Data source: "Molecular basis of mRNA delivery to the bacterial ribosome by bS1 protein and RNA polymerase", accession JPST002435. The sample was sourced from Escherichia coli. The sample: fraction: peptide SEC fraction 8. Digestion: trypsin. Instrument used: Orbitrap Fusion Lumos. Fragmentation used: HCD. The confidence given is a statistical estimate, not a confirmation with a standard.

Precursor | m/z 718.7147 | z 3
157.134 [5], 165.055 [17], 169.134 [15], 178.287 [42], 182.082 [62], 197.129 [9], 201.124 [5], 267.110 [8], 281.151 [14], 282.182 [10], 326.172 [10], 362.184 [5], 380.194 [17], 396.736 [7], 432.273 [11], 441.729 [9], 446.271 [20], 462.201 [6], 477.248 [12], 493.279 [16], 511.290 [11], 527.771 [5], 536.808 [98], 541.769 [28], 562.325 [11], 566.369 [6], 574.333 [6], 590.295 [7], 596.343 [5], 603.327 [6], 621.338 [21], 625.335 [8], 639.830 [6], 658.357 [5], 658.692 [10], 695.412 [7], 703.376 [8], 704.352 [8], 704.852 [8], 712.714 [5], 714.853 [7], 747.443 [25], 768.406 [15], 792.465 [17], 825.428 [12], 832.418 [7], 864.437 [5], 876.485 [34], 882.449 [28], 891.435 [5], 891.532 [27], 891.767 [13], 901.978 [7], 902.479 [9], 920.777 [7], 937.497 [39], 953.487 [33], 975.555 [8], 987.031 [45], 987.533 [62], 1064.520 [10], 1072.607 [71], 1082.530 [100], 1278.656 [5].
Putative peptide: EHLIQFGGAEPVEGKPIAVY, 98%
Calculated monoisotopic mass: 2153.1157 Da
Precursor mass error: +3.0 ppm
Bond coverage: 16 of 19
From protein: Glucokinase (glk, P0A6V9)
Labelled peaks:
169.13: internal PV-28
182.08: y1
197.13: internal PV
267.11: b2
281.15: y2
282.18: internal PIA
326.17: internal EPV
362.18: b3-18
380.19: b3
441.73: b8^2
477.25: b9^2
493.28: b4
511.29: internal PVEGK
536.81: y10^2
541.77: b10^2
562.33: y5
590.30: b11^2
603.33: b5-18
621.34: b5
639.83: b12^2
704.35: b13^2
704.85: b13^2+i
712.71: precursor-18^3
747.44: y7
768.41: b6
825.43: b7
864.44: b8-18
876.49: y8
882.45: b8
901.98: b17^2
902.48: b17^2+i
937.50: b18^2
953.49: b9
975.56: y9
987.03: b19^2
987.53: b19^2+i
1064.52: b10-18
1072.61: y10
1082.53: b10
1278.66: b12